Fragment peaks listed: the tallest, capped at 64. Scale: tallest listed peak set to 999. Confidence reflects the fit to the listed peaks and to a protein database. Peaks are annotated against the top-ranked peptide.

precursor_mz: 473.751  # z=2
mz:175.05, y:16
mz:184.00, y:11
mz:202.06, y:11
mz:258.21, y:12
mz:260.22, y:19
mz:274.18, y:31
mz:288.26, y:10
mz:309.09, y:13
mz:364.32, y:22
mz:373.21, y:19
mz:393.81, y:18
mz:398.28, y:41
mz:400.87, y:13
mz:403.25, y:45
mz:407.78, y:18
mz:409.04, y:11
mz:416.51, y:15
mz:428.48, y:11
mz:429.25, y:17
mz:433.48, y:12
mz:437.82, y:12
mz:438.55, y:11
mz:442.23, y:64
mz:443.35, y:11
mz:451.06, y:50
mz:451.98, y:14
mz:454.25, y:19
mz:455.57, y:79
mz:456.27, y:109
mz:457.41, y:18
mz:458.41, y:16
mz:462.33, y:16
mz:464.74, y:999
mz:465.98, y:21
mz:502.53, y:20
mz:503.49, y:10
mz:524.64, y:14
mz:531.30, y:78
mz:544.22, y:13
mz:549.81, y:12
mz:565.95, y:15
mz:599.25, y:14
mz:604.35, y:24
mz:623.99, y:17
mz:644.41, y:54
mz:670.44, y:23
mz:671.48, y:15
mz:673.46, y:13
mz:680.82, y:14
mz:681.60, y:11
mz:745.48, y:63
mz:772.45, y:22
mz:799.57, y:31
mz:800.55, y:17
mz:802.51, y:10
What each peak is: y2 +VR = 274.18; y3 +E = 403.25; y4 +Q = 531.30; y5 +I = 644.41; y6 +T = 745.48; b7 = 772.45; y6-H2O++ = 364.32; b4-H2O = 398.28; precursor-H2O++ = 464.74
Proposed peptide: [+57.0215]-SGTIQEVR
Confidence: 0.85
Alternative assignments: something unlisted (prob. 0.15)
Modifications: carbamidomethylation on the N-terminus; Calculated mass: 945.4880 Da; Explained intensity: 59%; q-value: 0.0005; Organism: Staphylococcus aureus; Observed mass: 945.487 Da; Residues the ladder does not order: S1-G2

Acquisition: Sampled organism(s): Staphylococcus aureus subsp. aureus str. Newman. The protease used was trypsin. Ion dissociation was performed by CID. Fragment masses are of low resolution, good to about 0.5 m/z.